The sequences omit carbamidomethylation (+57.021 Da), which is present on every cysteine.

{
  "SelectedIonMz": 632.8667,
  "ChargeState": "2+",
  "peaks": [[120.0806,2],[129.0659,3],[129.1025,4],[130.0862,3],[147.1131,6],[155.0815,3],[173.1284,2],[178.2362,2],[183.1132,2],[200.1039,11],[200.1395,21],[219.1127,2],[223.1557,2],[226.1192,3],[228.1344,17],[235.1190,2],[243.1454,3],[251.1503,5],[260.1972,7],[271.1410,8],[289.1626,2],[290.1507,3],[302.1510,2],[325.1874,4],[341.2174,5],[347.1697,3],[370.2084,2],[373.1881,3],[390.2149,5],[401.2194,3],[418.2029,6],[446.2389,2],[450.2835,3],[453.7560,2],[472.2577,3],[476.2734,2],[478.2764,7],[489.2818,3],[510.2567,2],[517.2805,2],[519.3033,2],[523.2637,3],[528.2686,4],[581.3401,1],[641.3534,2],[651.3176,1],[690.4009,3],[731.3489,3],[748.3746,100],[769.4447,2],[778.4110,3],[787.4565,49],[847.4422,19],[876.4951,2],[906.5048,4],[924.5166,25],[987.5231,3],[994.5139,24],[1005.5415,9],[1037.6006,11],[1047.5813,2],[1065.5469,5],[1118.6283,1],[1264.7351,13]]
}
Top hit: NIIHPTISEIK
Reliability: high
Modifications: none
Chemical formula: C57H97N15O17
From protein: Uncharacterized protein LOC113494126 isoform X1 (LOC113494126, A0A7E5VIJ3)
Taxon: Trichoplusia ni
Residues the ladder does not order: N1-I2, T6-I7
Ions assigned: 129.1025 y1-H2O, 130.0862 y1-NH3, 147.1131 y1, 200.1395 a2, 228.1344 b2, 260.1972 y2, 341.2174 b3, 450.2835 a4, 453.7560 y8-H2O 2+, 476.2734 y4, 478.2764 b4, 519.3033 y9 2+, 528.2686 PTISE internal, 641.3534 PTISEI internal, 690.4009 y6, 769.4447 y7-H2O, 787.4565 y7, 876.4951 b8, 906.5048 y8-H2O, 924.5166 y8, 987.5231 b9-H2O, 1005.5415 b9, 1037.6006 y9, 1118.6283 b10, 1264.7351 prec

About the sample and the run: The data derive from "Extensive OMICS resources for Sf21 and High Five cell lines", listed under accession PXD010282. The study covers Spodoptera frugiperda and Trichoplusia ni. Conditions of this sample: strain: High Five; material: cells; extract: tryptic peptides, high pH reversed-phase prefractionated; method: MaxQuant Andromeda peak list, HCD FTMS. Enzymatic digestion was performed using trypsin. Peaks come from MaxQuant's processed lists, in which most multiply charged fragments are given as 1+.